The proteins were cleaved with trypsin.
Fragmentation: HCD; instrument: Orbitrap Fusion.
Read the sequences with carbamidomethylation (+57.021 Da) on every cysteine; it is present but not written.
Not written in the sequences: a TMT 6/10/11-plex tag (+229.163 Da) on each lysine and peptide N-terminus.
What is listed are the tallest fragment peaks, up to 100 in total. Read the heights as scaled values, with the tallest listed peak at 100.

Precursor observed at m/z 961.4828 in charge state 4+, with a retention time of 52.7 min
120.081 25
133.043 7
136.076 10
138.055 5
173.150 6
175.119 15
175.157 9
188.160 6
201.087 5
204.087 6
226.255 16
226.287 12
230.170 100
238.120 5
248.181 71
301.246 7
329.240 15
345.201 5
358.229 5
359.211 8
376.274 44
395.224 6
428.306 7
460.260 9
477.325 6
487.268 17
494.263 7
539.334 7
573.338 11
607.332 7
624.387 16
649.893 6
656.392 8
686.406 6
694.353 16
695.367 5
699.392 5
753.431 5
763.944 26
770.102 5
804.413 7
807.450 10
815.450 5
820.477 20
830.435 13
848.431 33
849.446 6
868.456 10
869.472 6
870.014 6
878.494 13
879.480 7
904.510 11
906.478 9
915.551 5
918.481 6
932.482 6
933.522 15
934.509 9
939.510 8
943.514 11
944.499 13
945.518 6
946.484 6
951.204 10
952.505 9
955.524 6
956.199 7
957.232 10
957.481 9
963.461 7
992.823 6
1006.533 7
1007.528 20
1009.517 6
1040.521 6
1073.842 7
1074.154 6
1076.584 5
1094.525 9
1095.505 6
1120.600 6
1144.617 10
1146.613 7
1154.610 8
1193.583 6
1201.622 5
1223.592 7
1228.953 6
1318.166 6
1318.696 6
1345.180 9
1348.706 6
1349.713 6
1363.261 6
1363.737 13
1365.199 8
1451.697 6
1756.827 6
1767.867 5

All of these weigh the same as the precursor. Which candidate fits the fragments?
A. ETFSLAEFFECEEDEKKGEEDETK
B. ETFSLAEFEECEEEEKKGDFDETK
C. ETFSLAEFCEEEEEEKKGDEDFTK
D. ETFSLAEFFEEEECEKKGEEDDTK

Choice C (ETFSLAEFCEEEEEEKKGDEDFTK). Ion matches (b and y): 11 for A, 15 for B, 17 for C and 12 for D.

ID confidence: confident
Assignments:
m/z 230.170: whole tag
m/z 376.274: y1
m/z 120.081: immonium F
m/z 1007.528: b7
m/z 624.387: y3
m/z 694.353: b4
m/z 933.522: y10-H2O++
m/z 878.494: b6
m/z 807.450: b5
m/z 868.456: y5
m/z 957.232: prec-NH3++++
m/z 957.481: prec-NH3++++ 13C
m/z 460.260: b2
m/z 1345.180: y16++
m/z 1154.610: b8
m/z 359.211: b1
m/z 607.332: b3
m/z 133.043: immonium C(cam)
m/z 1073.842: b21+++
m/z 1223.592: b16++
m/z 477.325: y2
m/z 1040.521: y7
m/z 699.392: y8++